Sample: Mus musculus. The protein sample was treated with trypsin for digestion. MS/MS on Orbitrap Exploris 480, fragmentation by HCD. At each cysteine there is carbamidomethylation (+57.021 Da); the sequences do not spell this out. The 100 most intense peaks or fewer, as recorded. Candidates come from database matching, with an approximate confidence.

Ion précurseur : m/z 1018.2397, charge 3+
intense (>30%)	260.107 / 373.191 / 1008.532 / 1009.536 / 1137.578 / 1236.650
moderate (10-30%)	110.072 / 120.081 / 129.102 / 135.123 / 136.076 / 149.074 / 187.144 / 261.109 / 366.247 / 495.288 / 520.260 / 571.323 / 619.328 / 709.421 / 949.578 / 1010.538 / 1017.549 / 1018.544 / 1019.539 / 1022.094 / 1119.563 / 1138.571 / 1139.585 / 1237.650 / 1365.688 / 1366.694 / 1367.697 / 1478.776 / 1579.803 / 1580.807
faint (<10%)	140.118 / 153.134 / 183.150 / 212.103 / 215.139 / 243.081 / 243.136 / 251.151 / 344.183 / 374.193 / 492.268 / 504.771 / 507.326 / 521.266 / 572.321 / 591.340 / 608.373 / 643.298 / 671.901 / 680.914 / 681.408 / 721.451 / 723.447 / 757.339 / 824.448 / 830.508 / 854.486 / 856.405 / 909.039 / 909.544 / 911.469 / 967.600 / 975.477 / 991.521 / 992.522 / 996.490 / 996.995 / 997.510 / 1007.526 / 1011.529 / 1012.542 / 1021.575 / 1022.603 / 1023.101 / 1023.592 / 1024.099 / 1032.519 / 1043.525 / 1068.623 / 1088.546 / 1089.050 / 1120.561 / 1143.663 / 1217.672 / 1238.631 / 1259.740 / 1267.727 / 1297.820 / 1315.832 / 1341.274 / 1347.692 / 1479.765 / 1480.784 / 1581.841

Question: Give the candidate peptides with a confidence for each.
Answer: MQIFVK(+6.02)TLTGK(+6.02)TITLEVEPSDTIENVK(+6.02) (confidence 0.99)

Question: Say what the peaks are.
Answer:
y9: 1008.532
b2: 260.107
y9 13C: 1009.536
b3: 373.191
y10: 1137.578
y11: 1236.650
y12: 1365.688
y11 13C: 1237.650
y9 13C2: 1010.538
imm F: 120.081
y12 13C: 1366.694
b4: 520.260
y4: 495.288
b5: 619.328
y14: 1579.803
y6: 709.421
y1-18: 135.123
b2 13C: 261.109
y14 13C: 1580.807
y13: 1478.776
internal-TL-28: 187.144
y3: 366.247
y10-18: 1119.563
y12 13C2: 1367.697
b9: 1068.623
b12-18^2: 671.901
b7: 854.486
internal-TL: 215.139
y8: 911.469
b12^2: 680.914
b3 13C: 374.193
y10-18 13C: 1120.561
b2-17: 243.081
y5: 608.373
internal-TLE: 344.183
b16^2: 909.039
a4: 492.268
y7: 824.448
y1: 153.134
internal-PSDTIE: 643.298
y9^2: 504.771
y12-18: 1347.692
y5-17: 591.340
internal-LE: 243.136
b4 13C: 521.266
b16^2 13C: 909.544

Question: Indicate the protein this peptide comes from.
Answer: Ubiquitin-ribosomal protein eS31 fusion protein (Rps27a, P62983), residues 1 to 27 (shared; other genes: 6).

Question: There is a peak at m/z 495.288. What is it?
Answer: m/z 495.288, ion y4, the last 4 residues (ENVK), charge 1+.

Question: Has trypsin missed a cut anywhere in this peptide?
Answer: No, none.

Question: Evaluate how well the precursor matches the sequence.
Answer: We calculate m/z 1018.2377, so the error is +2.0 ppm.